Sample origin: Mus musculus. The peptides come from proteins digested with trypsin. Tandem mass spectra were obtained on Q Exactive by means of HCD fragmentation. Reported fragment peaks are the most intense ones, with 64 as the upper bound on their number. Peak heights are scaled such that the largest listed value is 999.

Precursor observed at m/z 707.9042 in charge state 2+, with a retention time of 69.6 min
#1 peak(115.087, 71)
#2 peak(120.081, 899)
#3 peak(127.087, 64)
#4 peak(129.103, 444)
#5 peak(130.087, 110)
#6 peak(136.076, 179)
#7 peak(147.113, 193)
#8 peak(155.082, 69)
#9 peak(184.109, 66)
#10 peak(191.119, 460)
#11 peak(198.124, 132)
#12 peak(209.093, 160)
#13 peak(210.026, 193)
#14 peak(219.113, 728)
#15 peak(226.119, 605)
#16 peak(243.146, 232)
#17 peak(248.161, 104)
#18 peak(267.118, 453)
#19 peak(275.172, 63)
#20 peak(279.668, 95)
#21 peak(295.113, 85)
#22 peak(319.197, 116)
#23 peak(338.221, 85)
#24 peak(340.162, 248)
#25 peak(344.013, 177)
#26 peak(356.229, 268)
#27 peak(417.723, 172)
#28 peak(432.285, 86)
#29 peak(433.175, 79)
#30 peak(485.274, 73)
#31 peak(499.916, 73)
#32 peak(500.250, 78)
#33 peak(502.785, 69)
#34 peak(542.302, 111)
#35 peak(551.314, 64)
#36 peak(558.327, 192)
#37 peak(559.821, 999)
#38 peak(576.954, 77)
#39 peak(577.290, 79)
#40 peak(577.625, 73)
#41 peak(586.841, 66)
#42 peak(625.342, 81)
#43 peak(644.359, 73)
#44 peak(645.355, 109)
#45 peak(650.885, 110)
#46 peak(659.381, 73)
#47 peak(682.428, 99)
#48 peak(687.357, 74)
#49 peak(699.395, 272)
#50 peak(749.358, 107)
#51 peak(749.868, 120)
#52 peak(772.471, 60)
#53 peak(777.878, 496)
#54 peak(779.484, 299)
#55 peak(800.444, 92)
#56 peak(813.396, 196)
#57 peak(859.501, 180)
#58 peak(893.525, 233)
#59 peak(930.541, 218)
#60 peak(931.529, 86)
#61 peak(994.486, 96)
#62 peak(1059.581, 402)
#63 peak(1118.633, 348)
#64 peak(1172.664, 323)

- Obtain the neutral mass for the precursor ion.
  Applying (m/z − 1.00728) × 2 yields 1413.794 Da.

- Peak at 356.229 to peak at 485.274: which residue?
  That is a gap of 129.045, so it matches glutamate (E) (residue mass 129.043).

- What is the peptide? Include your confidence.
  NKLEASIENLRK
Certainty: 0.99

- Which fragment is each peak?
  147.113 (y1), 659.381 (y5), 772.471 (y6), 859.501 (y7), 930.541 (y8), 1059.581 (y9), 1172.664 (y10), 586.841 (y10²⁺), 650.885 (y11²⁺), 243.146 (b2), 356.229 (b3), 485.274 (b4), 129.103 (y1-H2O), 130.087 (y1-NH3), 226.119 (b2-NH3), 338.221 (b3-H2O), 699.395 (p-NH3²⁺)
Probably mixed in: YMPQNPHIIATK (2+), giving 248.161 (y2), 295.113 (b2), 319.197 (y3), 432.285 (y4), 682.428 (y6), 779.484 (y7), 893.525 (y8), 1118.633 (y10)